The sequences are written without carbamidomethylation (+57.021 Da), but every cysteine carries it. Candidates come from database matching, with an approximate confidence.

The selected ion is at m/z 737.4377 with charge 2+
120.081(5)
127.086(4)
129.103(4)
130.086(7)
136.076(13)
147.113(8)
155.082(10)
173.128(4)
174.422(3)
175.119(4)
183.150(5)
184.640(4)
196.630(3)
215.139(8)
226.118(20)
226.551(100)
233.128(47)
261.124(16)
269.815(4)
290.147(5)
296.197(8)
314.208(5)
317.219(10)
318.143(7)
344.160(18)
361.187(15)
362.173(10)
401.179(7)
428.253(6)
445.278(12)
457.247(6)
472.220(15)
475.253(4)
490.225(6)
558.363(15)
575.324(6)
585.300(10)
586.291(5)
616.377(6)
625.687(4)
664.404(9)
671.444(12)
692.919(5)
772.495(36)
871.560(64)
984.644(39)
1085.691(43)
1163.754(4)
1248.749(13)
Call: AGPYTIVTLLQGIK
Confidence: secure
Modifications: none
Monoisotopic mass: 1472.8603 Da
Precursor mass error: +0.4 ppm
Explained intensity: 73%
Bonds covered: 10 of 13
Peptide ends: one end was not made by the enzyme
Peak labels: 127.09 = GP-CO internal, 129.10 = y1-H2O+, 130.09 = y1-NH3+, 136.08 = Imm-Y, 147.11 = y1+, 155.08 = GP internal, 215.14 = TI internal, 226.12 = b3+, 233.13 = PY-CO internal, 261.12 = PY internal, 296.20 = TIV-H2O internal, 314.21 = TIV internal, 317.22 = y3+, 318.14 = GPY internal, 344.16 = PYT-H2O internal, 362.17 = PYT internal, 428.25 = y4-NH3+, 445.28 = y4+, 472.22 = b5-H2O+, 475.25 = PYTI internal, 490.23 = b5+, 558.36 = y5+, 585.30 = b6-H2O+, 616.38 = y11-NH3++, 664.40 = y12-H2O++, 671.44 = y6+, 692.92 = y13-H2O++, 772.50 = y7+, 871.56 = y8+, 984.64 = y9+, 1085.69 = y10+, 1248.75 = y11+

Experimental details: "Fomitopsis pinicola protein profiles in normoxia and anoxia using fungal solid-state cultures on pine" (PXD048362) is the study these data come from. Sampled organism(s): Fomitopsis pinicola. Digestion enzyme: trypsin. The measurements were made on Orbitrap Exploris 480.